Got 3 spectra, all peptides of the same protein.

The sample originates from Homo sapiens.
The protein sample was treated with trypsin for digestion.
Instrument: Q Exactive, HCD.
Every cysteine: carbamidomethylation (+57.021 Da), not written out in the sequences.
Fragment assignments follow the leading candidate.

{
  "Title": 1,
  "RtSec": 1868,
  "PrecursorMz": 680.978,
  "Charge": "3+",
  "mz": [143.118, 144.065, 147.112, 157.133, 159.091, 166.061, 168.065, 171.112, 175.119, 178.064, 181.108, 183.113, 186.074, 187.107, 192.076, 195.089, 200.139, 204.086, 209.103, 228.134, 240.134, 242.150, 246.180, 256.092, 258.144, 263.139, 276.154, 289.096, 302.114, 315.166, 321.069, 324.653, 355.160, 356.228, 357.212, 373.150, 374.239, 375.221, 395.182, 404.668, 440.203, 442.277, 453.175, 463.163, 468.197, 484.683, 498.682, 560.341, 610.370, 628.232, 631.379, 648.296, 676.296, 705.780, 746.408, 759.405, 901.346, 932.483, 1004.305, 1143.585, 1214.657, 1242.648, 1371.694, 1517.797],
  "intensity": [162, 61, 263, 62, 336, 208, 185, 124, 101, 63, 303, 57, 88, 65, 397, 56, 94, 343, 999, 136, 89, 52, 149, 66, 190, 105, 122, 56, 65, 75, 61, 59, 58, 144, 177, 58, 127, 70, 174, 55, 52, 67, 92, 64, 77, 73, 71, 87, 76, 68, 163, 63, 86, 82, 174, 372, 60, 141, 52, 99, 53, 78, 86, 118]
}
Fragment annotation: y1 (147.112) | y2 (246.180) | y3 (374.239) | y5 (560.341) | y6 (631.379) | y7 (746.408) | y8 (932.483) | b2 (209.103) | b3 (395.182) | b6 (676.296) | b8(2+) (498.682) | b11(2+) (705.780) | y3-18 (356.228) | y3-17 (357.212) | a2 (181.108) | a6 (648.296) | internal ASV-18 (240.134) | internal ASV (258.144) | internal SVQ (315.166) | internal WDA (373.150) | internal HWSG (468.197) | imm W (159.091)
Leading candidate: AHWSGHCCLWDASVQVK
Estimated probability: 0.99

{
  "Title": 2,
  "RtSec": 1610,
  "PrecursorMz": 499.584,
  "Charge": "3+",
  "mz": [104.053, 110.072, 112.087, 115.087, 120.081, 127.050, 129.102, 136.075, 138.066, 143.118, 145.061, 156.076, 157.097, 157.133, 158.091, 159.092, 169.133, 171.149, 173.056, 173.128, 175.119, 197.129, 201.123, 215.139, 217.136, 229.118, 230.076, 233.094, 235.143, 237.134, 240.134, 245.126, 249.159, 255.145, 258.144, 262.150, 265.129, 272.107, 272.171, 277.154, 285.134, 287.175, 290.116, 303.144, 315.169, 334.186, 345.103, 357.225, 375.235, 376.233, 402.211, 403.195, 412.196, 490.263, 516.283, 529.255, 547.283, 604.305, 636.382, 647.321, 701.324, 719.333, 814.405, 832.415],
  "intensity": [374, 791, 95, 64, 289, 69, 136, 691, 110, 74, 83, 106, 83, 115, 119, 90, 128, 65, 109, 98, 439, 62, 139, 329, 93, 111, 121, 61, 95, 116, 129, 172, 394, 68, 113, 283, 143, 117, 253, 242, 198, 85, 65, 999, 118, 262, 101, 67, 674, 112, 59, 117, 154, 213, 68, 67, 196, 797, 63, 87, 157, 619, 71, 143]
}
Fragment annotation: y1 (175.119) | y2 (262.150) | y3 (375.235) | y4 (490.263) | y5 (547.283) | y6 (604.305) | y7 (719.333) | y8 (832.415) | b2 (277.154) | y1-17 (158.091) | y2-17 (245.126) | y3-18 (357.225) | y7-18 (701.324) | y8-18 (814.405) | b5-18 (516.283) | b6-18 (647.321) | a2 (249.159) | internal VG-28 (129.102) | internal DG-28 (145.061) | internal VG (157.097) | internal DG (173.056) | internal LS-28 (173.128) | internal LS (201.123) | internal LD (229.118) | internal DGG (230.076) | internal TM (233.094) | internal VGT-18 (240.134) | internal VGT (258.144) | internal GTM-18 (272.107) | internal GTM (290.116) | internal DGGD (345.103) | imm M (104.053) | imm R-17 (112.087) | imm Y (136.075)
Leading candidate: LYVGTMLDGGDLSR
Estimated probability: 0.99

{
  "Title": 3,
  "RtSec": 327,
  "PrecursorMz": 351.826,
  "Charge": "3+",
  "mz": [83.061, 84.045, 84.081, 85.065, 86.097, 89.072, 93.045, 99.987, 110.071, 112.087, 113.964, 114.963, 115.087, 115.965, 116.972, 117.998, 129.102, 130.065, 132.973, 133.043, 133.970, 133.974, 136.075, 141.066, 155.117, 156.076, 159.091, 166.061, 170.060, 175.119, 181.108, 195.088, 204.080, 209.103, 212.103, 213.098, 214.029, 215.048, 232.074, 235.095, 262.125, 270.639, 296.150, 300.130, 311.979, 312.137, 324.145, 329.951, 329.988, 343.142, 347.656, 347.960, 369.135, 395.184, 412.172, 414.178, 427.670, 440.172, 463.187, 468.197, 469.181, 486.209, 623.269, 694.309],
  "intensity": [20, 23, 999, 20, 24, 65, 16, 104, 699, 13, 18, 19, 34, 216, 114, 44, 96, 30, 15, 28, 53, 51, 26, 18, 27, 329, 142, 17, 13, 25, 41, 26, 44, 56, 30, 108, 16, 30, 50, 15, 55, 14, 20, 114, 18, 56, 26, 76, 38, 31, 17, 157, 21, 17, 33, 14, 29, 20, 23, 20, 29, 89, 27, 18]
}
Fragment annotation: y1 (156.076) | y2 (213.098) | y3 (300.130) | y4 (486.209) | y5 (623.269) | y5(2+) (312.137) | y6 (694.309) | y6(2+) (347.656) | y7(2+) (427.670) | y8(2+) (463.187) | y2-18 (195.088) | y4-18 (468.197) | b3-17 (343.142) | b4-17 (414.178) | internal CAH (369.135) | internal AHW (395.184) | internal ACAH (440.172) | imm K-17 (84.081) | imm H (110.071) | imm C(cam) (133.043) | imm W (159.091)
Leading candidate: KACAHWSGH
Estimated probability: 0.99

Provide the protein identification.
Uromodulin (UMOD, P07911).

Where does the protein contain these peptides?
KACAHWSGH (246-254), AHWSGHCCLWDASVQVK (249-265), LYVGTMLDGGDLSR (485-498).

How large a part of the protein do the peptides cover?
Sequence coverage is 5% (34 of 640 residues).